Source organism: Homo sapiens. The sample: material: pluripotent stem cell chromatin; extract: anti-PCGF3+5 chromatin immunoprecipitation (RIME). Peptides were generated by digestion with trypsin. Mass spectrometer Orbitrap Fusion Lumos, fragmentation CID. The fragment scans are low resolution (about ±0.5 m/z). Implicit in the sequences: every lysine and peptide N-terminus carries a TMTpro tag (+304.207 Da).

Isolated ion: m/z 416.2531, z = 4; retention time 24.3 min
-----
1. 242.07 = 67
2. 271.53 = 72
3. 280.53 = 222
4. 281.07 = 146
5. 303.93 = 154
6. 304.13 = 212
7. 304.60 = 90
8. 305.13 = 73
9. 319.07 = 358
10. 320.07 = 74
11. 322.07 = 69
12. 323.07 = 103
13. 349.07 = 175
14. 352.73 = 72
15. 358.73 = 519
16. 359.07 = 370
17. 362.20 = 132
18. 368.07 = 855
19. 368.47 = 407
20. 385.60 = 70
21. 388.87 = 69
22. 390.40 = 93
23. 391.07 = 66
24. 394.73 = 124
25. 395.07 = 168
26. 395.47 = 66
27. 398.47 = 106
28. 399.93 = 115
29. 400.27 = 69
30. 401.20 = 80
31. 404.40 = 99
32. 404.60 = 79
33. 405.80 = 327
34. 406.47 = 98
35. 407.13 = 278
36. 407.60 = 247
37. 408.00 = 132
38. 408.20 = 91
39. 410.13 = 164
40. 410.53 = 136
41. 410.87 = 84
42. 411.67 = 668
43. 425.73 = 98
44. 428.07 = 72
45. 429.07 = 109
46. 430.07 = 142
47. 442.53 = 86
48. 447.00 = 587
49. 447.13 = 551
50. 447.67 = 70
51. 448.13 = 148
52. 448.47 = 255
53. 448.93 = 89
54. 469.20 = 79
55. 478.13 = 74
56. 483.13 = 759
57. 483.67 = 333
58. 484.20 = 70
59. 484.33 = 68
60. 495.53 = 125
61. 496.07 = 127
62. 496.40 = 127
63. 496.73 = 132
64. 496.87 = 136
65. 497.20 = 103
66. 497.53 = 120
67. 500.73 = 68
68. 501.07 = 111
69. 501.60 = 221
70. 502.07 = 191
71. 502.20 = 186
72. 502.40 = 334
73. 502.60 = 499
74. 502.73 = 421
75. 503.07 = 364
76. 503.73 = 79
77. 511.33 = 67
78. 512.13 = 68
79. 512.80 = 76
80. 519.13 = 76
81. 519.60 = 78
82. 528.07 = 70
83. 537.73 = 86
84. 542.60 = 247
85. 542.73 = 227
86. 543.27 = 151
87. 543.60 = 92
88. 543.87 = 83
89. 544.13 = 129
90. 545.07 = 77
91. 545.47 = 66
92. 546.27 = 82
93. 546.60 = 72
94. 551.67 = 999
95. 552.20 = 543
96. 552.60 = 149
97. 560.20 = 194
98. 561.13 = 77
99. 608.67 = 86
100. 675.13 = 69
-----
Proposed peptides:
* IKDHLQSGR (likely)
Neutral mass: 1660.983 Da
Peak labels:
y3: 319.07
y4: 447.00
y5: 560.20
y5 2+: 280.53
y6 2+: 349.07
b4 2+: 551.67
b4 3+: 368.47
prec-H2O 4+: 411.67
y5 13C: 561.13